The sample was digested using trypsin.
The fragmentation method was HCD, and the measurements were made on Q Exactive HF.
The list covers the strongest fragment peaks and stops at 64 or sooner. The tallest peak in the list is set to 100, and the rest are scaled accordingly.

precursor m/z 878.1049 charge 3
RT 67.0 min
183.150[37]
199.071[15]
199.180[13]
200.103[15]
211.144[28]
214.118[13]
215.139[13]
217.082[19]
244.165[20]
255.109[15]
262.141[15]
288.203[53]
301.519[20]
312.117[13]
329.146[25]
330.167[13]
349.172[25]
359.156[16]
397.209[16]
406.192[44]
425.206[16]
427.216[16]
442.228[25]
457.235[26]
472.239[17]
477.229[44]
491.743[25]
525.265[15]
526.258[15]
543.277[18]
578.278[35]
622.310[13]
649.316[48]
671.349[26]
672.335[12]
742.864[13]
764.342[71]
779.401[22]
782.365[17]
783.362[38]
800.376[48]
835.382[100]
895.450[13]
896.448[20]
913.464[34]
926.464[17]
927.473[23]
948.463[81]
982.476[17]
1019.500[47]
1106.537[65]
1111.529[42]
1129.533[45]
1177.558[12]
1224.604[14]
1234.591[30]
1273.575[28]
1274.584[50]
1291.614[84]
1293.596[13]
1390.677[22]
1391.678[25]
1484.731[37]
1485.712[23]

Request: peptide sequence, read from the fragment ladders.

For the precursor at m/z 878.1049 in charge state 3+, the neutral mass is 2631.293 Da.

y-ion series, C-terminus onward, starting at 19.018 (water plus a proton):
y2 262.141: +243.123 = a gap that may be D + K, or R + S (this step gives no order)
y3 349.172: +87.031 = S
y4 406.192: +57.020 = G
y5 477.229: +71.037 = A
y6 578.278: +101.049 = T
y7 649.316: +71.038 = A
y8 764.342: +115.026 = D
y9 835.382: +71.040 = A
y10 948.463: +113.081 = L/I
y11 1019.500: +71.037 = A
y12 1106.537: +87.037 = S
y13 1177.558: +71.021 = A
y14 1234.591: +57.033 = G
y15 1291.614: +57.023 = G
y16 1390.677: +99.063 = V
From the final y ion to the whole peptide (MH+): 1241.62 = a gap that this step does not resolve

The b ions, taken from the N-terminus, build up from a proton (1.007):
b2 200.103: +199.096 = a gap that may be A + Q (this step gives no order)
b3 329.146: +129.043 = E
b4 442.228: +113.082 = L/I
b5 543.277: +101.049 = T
b7 800.376: +257.099 = a gap that may be A + W, or C(+57.02) + P, or E + Q (this step gives no order)
b8 913.464: +113.088 = L/I
b10 1129.533: +216.069 = a gap that may be D + T, or E + S (this step gives no order)

Joining the ladders at b 1129.533 and y 1390.677: 113.10 = L/I

What the steps support is (199.096 Da)ELT(257.099 Da)L(216.069 Da)LVGGASALADATAGS(243.123 Da); they leave the rest open. Leu and Ile weigh the same, so both are written L.

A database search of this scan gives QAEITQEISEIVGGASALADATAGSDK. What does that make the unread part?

- QA: calculated 199.096, observed 199.096
- QE: calculated 257.101, observed 257.099
- SE: calculated 216.075, observed 216.069
- DK: calculated 243.122, observed 243.123
Calculated mass 2631.288 Da; observed 2631.293 Da.

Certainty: confident, 99%
Peak labels:
199.071 SE-18 internal
200.103 b(2)
214.118 VGG internal
215.139 IT internal
217.082 SE internal
262.141 y(2)
312.117 b(3)-17
329.146 b(3)
330.167 EIS internal
349.172 y(3)
359.156 TQE internal
406.192 y(4)
425.206 b(4)-17
442.228 b(4)
472.239 EITQ internal
477.229 y(5)
525.265 b(5)-18
543.277 b(5)
578.278 y(6)
649.316 y(7)
764.342 y(8)
782.365 b(7)-18
800.376 b(7)
835.382 y(9)
895.450 b(8)-18
913.464 b(8)
948.463 y(10)
982.476 b(9)-18
1019.500 y(11)
1106.537 y(12)
1111.529 b(10)-18
1129.533 b(10)
1177.558 y(13)
1224.604 b(11)-18
1234.591 y(14)
1274.584 y(15)-17
1291.614 y(15)
1390.677 y(16)
1391.678 y(16) 13C